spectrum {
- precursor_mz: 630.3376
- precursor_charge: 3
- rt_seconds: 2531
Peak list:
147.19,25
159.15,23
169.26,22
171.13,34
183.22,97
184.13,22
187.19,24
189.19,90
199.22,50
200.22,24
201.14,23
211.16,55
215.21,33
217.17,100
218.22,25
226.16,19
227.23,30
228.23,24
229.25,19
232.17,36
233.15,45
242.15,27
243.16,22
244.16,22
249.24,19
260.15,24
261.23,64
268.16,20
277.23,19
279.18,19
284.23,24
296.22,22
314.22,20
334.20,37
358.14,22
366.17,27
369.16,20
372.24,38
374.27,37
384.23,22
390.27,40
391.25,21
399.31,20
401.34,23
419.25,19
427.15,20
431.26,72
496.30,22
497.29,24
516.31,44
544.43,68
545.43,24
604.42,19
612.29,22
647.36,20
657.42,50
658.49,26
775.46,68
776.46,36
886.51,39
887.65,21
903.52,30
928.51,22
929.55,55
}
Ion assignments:
y1+: 147.19
y2+: 261.23
y3+: 390.27
y5+: 604.42
y7+: 775.46
y8+: 903.52
b2+: 217.17
b3+: 314.22
b6+: 647.36
y2-NH3+: 244.16
b3-H2O+: 296.22
a2+: 189.19
a4+: 399.31
y7+ isotope: 776.46
Rank 1: SEPIYGIIIQGNTIENK
Assignment confidence: 0.99
Error: -1.7 ppm
Bonds covered: 9 of 16
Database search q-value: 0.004
Organism: Apis mellifera
Measured neutral mass: 1887.991 Da
Order taken from the database: S1-E2, I4-G6, G11-N12, T13-I14

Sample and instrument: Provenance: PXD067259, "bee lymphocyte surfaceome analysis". Sample: Apis mellifera. Proteins were digested with trypsin. Peptides were fragmented with HCD and the spectra were recorded on Orbitrap Exploris 240. Fragment tolerance: 0.5 m/z.